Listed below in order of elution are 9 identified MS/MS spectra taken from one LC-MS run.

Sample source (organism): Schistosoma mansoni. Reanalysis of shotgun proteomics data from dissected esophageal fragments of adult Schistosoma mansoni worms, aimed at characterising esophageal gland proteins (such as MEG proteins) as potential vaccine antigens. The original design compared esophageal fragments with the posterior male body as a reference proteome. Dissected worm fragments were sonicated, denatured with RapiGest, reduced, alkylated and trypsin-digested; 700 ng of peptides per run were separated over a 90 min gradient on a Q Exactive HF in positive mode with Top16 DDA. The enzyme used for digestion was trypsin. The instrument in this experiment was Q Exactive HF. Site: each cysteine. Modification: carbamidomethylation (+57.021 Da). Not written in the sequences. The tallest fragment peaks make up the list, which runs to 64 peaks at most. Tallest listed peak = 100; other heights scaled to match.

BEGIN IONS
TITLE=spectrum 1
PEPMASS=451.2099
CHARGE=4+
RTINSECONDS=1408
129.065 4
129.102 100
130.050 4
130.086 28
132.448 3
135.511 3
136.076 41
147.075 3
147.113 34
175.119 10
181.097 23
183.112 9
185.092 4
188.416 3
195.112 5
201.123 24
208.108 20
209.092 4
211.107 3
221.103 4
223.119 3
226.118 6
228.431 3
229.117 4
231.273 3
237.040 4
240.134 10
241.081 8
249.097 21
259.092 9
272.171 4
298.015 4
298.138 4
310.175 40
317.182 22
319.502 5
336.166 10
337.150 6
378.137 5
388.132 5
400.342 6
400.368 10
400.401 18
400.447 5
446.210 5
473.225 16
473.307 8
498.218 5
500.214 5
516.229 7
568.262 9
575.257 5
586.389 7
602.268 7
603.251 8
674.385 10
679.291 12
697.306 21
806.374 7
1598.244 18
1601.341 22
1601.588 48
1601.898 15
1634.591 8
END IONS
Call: QPQHEVEEKEEEYK 90%
Peak assignments:
* 129.102 = y(1)-H2O+
* 136.076 = imm Y
* 310.175 = y(2)+
* 147.113 = y(1)+
* 130.086 = y(1)-NH3+
* 697.306 = y(5)+
* 208.108 = b(2)-H2O+
* 473.225 = b(4)-H2O+
* 679.291 = y(5)-H2O+
* 336.166 = b(3)-H2O+
* 568.262 = y(4)+
* 603.251 = b(5)-NH3+
* 602.268 = b(5)-H2O+
* 516.229 = internal EEKE
* 337.150 = b(3)-NH3+
* 226.118 = b(2)+
* 388.132 = internal EEE
* 498.218 = b(12)+++
* 209.092 = b(2)-NH3+
* 211.107 = y(3)-H2O++

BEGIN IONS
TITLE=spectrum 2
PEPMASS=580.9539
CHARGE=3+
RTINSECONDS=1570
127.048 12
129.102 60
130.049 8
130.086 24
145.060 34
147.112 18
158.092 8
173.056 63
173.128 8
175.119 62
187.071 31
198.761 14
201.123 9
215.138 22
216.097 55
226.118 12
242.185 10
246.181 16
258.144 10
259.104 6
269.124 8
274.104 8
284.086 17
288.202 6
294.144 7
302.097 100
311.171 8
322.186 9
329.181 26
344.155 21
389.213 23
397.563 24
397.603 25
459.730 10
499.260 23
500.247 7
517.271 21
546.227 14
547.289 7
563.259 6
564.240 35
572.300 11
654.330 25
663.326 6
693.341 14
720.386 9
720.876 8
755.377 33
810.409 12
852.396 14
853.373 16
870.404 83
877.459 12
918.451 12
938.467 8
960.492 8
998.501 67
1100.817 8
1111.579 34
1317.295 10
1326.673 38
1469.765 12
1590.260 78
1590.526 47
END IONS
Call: DGELSQLKDTHQNQK 99%
Peak assignments:
* 302.097 = b(3)+
* 870.404 = y(7)+
* 998.501 = y(8)+
* 173.056 = b(2)+
* 129.102 = y(1)-H2O+
* 216.097 = internal SQ
* 1326.673 = y(11)+
* 1111.579 = y(9)+
* 145.060 = a(2)+
* 755.377 = y(6)+
* 187.071 = internal GE
* 329.181 = internal LSQ
* 654.330 = y(5)+
* 130.086 = y(1)-NH3+
* 389.213 = y(3)+
* 499.260 = y(4)-H2O+
* 517.271 = y(4)+
* 147.112 = y(1)+
* 284.086 = b(3)-H2O+
* 853.373 = y(7)-NH3+
* 852.396 = y(7)-H2O+
* 242.185 = internal LK
* 258.144 = y(2)-NH3+
* 201.123 = internal LS
* 720.386 = y(12)++
* 173.128 = internal LS-CO
* 311.171 = internal LSQ-H2O
* 274.104 = a(3)+
* 500.247 = y(4)-NH3+
* 547.289 = y(9)-H2O++

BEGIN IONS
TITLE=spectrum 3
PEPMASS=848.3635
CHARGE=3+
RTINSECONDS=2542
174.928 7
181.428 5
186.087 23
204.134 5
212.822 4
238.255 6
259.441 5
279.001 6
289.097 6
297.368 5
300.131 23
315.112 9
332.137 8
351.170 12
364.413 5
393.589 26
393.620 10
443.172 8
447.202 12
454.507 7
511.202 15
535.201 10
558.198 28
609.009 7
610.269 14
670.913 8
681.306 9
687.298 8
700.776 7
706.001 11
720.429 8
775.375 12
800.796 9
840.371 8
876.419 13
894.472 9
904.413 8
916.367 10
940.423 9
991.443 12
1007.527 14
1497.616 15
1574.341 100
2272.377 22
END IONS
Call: NANVACGM[Oxidation]VLPGCQDTGTAVCM[Oxidation]GK 90%
Peak assignments:
* 558.198 = internal PGCQD
* 186.087 = b(2)+
* 300.131 = b(3)+
* 511.202 = y(4)+
* 1497.616 = y(14)+
* 610.269 = y(5)+
* 876.419 = y(9)-CH4SO+
* 351.170 = y(3)+
* 775.375 = y(8)-CH4SO+
* 447.202 = y(4)-CH4SO+
* 916.367 = b(9)-NH3+
* 940.423 = y(9)+
* 315.112 = internal PGC
* 681.306 = y(6)+
* 443.172 = internal PGCQ
* 289.097 = internal ACG
* 204.134 = y(2)+

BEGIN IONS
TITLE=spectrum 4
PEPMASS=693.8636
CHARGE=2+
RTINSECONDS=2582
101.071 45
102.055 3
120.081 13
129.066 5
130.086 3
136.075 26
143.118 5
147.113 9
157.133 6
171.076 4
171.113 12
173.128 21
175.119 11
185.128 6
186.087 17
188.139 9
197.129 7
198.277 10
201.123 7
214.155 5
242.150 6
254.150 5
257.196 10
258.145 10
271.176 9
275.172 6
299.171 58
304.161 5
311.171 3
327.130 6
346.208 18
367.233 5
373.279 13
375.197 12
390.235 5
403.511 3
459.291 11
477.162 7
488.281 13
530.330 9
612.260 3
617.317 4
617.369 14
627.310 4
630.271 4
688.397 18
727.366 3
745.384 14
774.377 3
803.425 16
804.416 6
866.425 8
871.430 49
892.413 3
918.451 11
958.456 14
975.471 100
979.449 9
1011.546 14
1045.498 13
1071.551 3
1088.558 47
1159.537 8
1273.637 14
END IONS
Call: IGQLGDDASALAQK 99%
Peak assignments:
* 975.471 = y(10)+
* 299.171 = b(3)+
* 1088.558 = y(11)+
* 101.071 = imm Q
* 346.208 = y(3)+
* 688.397 = y(7)+
* 186.087 = internal GQ
* 803.425 = y(8)+
* 1273.637 = y(13)+
* 171.113 = b(2)+
* 918.451 = y(9)+
* 459.291 = y(4)+
* 258.145 = y(2)-NH3+
* 530.330 = y(5)+
* 147.113 = y(1)+
* 271.176 = a(3)+
* 275.172 = y(2)+
* 185.128 = internal AL
* 157.133 = internal AL-CO
* 242.150 = internal QL
* 143.118 = a(2)+
* 214.155 = internal QL-CO
* 130.086 = y(1)-NH3+
Further peaks fit a co-eluting peptide: QSYDM[Oxidation]QELAER, 2+, precursor 693.30. Ions: y(1)+ 175.119, y(2)+ 304.161, y(3)+ 375.197, y(4)+ 488.281, y(6)+ 745.384, y(7)+ 892.413

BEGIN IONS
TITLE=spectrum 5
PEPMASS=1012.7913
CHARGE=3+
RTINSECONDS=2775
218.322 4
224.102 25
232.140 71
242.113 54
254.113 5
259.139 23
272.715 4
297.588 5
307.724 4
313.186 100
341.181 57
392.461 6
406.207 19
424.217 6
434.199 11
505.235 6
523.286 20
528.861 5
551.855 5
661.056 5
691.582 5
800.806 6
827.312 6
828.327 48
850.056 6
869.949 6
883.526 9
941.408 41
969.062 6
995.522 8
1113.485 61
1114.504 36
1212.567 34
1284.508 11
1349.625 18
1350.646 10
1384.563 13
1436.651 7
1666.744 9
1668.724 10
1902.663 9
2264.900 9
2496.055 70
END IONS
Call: SLPSGVPSSSNNNEETSHVTALCYASDGR 90%
Peak assignments:
* 232.140 = y(2)+
* 2496.055 = y(23)+
* 1113.485 = y(10)+
* 341.181 = internal PSGV
* 242.113 = internal PSG
* 828.327 = y(7)+
* 941.408 = y(8)+
* 1212.567 = y(11)+
* 224.102 = internal PSG-H2O
* 523.286 = b(6)-H2O+
* 1349.625 = y(12)+
* 434.199 = y(4)+
* 1666.744 = y(15)+
* 1436.651 = y(13)+
* 505.235 = y(5)+
* 424.217 = b(5)-H2O+

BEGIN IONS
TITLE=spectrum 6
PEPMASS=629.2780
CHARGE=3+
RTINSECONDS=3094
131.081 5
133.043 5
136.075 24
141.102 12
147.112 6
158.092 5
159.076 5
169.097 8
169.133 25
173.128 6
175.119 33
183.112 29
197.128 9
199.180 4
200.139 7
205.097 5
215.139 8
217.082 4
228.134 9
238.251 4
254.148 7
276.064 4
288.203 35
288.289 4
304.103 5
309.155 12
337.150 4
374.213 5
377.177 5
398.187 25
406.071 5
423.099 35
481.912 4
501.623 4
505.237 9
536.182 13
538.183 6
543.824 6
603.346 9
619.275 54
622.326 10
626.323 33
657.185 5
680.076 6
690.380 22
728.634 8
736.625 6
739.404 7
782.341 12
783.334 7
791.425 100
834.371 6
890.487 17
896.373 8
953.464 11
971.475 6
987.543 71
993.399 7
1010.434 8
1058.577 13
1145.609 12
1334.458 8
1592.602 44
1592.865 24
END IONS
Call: CDM[Oxidation]LLNLNNYNQSDR 99%
Peak assignments:
* 619.275 = y(5)+
* 423.099 = b(3)+
* 175.119 = y(1)+
* 136.075 = imm Y
* 536.182 = b(4)+
* 782.341 = y(6)+
* 505.237 = y(4)+
* 896.373 = y(7)+
* 1010.434 = y(8)+
* 993.399 = y(8)-NH3+
* 133.043 = a(1)+
* 377.177 = y(3)+
* 158.092 = y(1)-NH3+
* 374.213 = internal M[Oxidation]LL
* 276.064 = b(2)+
Further peaks fit a co-eluting peptide: ISAPVTSLSDLR, 2+, precursor 629.85. Ions: y(2)+ 288.203, y(5)+ 603.346, y(6)+ 690.380, y(7)+ 791.425, y(8)+ 890.487, y(9)+ 987.543, y(10)+ 1058.577, y(11)+ 1145.609

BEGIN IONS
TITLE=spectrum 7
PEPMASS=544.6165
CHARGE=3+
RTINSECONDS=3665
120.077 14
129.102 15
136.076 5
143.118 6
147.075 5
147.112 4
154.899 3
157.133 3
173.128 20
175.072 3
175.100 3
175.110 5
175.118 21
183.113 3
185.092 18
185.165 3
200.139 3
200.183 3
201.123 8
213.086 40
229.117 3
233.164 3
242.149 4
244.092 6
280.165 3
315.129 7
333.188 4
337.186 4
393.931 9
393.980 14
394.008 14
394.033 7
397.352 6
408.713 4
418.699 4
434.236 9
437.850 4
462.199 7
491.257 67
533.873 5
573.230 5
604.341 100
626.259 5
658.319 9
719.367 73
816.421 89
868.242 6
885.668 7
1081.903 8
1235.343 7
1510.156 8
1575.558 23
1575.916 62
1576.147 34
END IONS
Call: FANEIAGIPDLGTTGR 99%
Peak assignments:
* 604.341 = y(6)+
* 816.421 = b(8)+
* 719.367 = y(7)+
* 491.257 = y(5)+
* 213.086 = internal PD
* 175.118 = y(1)+
* 185.092 = internal PD-CO
* 434.236 = y(4)+
* 201.123 = internal DL-CO
* 462.199 = b(4)+
* 315.129 = internal ANE
* 244.092 = internal NE
* 333.188 = y(3)+
* 408.713 = y(8)++
* 242.149 = internal IAG
* 229.117 = internal DL

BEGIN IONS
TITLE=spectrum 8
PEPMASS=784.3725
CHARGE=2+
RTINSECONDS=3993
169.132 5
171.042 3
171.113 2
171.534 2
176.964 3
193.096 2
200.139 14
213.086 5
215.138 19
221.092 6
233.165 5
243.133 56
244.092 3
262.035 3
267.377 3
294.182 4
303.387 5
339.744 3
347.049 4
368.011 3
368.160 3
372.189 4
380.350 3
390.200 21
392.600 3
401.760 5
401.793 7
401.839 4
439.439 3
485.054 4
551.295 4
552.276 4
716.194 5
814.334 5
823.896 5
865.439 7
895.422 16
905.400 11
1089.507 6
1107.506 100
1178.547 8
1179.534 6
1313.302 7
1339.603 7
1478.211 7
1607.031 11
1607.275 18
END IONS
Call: LEFAPDGTGEWAFK 90%
Peak assignments:
* 1107.506 = y(10)+
* 243.133 = b(2)+
* 390.200 = b(3)+
* 215.138 = a(2)+
* 895.422 = y(8)+
* 1178.547 = y(11)+
* 213.086 = internal PD
* 551.295 = y(4)+
* 294.182 = y(2)+
* 372.189 = b(3)-H2O+

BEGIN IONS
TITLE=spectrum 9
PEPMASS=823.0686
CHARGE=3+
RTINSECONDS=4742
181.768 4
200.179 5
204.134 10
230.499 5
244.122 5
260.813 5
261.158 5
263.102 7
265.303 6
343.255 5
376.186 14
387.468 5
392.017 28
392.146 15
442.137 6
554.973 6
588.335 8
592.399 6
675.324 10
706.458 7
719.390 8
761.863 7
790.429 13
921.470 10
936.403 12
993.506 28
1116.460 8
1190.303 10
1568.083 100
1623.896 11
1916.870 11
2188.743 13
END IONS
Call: LFDLVVMPGGMGGSNAMASSELVGK 90%
Peak assignments:
* 376.186 = b(3)+
* 790.429 = y(8)+
* 921.470 = y(9)+
* 204.134 = y(2)+
* 719.390 = y(7)+
* 588.335 = b(5)+
* 261.158 = b(2)+